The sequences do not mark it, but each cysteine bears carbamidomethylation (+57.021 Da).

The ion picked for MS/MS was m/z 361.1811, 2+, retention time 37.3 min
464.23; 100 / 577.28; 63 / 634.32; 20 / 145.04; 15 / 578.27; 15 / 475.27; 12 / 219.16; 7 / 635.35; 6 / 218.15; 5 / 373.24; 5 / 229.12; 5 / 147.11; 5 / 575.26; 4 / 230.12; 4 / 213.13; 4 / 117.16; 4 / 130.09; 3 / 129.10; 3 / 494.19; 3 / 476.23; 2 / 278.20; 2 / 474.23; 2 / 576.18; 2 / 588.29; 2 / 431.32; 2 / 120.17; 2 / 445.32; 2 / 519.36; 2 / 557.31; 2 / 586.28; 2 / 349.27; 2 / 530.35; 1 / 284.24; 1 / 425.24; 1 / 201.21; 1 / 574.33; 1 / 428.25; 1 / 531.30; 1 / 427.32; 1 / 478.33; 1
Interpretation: SGIDMAK
Est. probability: 98%
Modified residues: none; Monoisotopic mass: 720.3476 Da; Mass error: +0.0 ppm; Matched intensity: 46%; Observed mass: 720.348 Da; Residues whose order the peaks leave open: G2-I3, D4-M5
Explained peaks: y1 147.11, y2 218.15, y4 464.23, y6 634.32, b6 575.26, y1-H2O 129.10, y1-NH3 130.09, int. ID 229.12

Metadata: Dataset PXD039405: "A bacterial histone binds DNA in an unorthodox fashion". The study tests whether the histone-fold protein Bd0055 is an abundant chromatin component in the predatory bacterium Bdellovibrio bacteriovorus. Label-free proteomics was done on whole cell extracts of attack-phase cells and on sucrose-gradient fractions (soluble top fraction versus nucleoid fraction) to measure protein abundance and nucleoid enrichment. This deposit holds whole cell extract runs and top-fraction runs, each in duplicate. Sample details: organism: Bdellovibrio bacteriovorus; material: cells; extract: sucrose gradient top fraction (soluble cytosolic proteins); method: LTQ Orbitrap Velos, CID, 120 min stepped gradient. Protein cleavage by trypsin. Precursor fragmentation: CID.